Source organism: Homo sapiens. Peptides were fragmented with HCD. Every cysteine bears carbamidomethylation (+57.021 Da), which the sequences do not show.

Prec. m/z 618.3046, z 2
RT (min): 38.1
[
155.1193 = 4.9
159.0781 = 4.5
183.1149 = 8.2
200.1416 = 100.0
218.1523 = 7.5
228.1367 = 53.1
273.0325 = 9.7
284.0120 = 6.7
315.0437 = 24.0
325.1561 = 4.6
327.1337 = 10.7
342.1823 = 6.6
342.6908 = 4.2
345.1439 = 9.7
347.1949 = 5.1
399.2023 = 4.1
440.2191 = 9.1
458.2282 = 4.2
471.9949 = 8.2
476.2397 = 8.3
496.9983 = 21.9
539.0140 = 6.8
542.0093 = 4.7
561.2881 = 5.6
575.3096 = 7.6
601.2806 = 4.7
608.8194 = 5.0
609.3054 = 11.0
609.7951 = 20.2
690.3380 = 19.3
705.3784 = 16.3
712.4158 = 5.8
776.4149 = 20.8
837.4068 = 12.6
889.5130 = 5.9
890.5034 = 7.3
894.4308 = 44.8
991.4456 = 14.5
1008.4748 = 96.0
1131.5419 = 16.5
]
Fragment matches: y2 at 218.1523 | y3 at 347.1949 | y4 at 476.2397 | y5 at 575.3096 | y6 at 690.3380 | y7 at 837.4068 | y8 at 894.4308 | y9 at 1008.4748 | y10^2 at 561.2881 | b2 at 228.1367 | b3 at 342.1823 | b4 at 399.2023 | y4-H2O at 458.2282 | y9-NH3 at 991.4456 | b3-NH3 at 325.1561 | a2 at 200.1416 | precursor-H2O^2 at 609.3054 | precursor-NH3^2 at 609.7951
Proposed peptides:
1) NLNGFDVEEAK [99%]
Mods: none | Elemental formula: C53H82N14O20 | Theoretical neutral mass: 1234.5830 Da | Precursor mass error: +9.4 ppm | Matched intensity: 66% | Protein: Cell division cycle protein 20 homolog (CDC20, Q12834) | Residues: 119-129